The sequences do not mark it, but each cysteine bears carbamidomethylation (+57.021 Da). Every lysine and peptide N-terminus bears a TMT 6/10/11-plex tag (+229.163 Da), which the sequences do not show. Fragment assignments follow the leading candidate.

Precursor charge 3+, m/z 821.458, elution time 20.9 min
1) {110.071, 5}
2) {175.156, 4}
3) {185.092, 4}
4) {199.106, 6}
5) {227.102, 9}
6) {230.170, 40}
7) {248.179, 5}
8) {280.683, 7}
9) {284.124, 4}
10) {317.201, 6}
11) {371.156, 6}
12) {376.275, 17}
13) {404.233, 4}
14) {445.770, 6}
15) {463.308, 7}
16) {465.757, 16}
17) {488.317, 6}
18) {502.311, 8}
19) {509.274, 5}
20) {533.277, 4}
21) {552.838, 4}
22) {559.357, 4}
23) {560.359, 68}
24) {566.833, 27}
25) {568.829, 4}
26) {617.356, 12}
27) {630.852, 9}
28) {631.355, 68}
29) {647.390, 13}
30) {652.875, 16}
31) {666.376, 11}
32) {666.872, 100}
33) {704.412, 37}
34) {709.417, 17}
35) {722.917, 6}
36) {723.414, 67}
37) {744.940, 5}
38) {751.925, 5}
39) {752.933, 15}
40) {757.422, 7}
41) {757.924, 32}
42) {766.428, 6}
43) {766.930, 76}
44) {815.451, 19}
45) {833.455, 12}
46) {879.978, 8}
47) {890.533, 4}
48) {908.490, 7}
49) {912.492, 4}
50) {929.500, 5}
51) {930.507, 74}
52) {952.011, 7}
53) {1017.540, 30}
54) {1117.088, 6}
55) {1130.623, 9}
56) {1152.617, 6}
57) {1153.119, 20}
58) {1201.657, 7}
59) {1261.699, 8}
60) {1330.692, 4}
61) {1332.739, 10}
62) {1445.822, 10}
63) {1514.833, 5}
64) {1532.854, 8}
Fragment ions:
y1 +K 376.275
y2 +S 463.308
y3 +P 560.359
y3(2+) 280.683
y4 +S 647.390
y5 +G 704.412
y6 +E 833.455
y7 +P 930.507
y7(2+) 465.757
y8 +S 1017.540
y8(2+) 509.274
y9 +L 1130.623
y10 +A 1201.657
y11 +E 1330.692
b1 +S 317.201
b2 +S 404.233
b3 +E 533.277
b4 +K 890.533
b4(2+) 445.770
b5(2+) +I 502.311
b6(2+) +E 566.833
b7 +E 1261.699
b7(2+) 631.355
b8 +A 1332.739
b8(2+) 666.872
b9 +L 1445.822
b9(2+) 723.414
b10 +S 1532.854
b10(2+) 766.930
b11(2+) +P 815.451
b12(2+) +E 879.978
b13(2+) +G 908.490
b14(2+) +S 952.011
y7-18 912.492
b10-18 1514.833
b10-18(2+) 757.924
internal SP 185.092
internal PE-28 199.106
internal PE 227.102
internal PEG 284.124
internal SPEG 371.156
intact tag 230.170
Call: SSEKIEEALSPEGSPSK
Posterior probability: 99%
Backbone bonds with an ion: 16 of 16; Measured neutral mass: 2461.352 Da

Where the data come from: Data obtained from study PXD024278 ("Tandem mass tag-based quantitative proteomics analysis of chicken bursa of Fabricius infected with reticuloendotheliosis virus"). The material is from Gallus gallus. The sample: strain: specific-pathogen-free chicken; material: bursa of Fabricius; fraction: 8. Digestion was done with trypsin. Instrument and fragmentation method: Q Exactive Plus, HCD.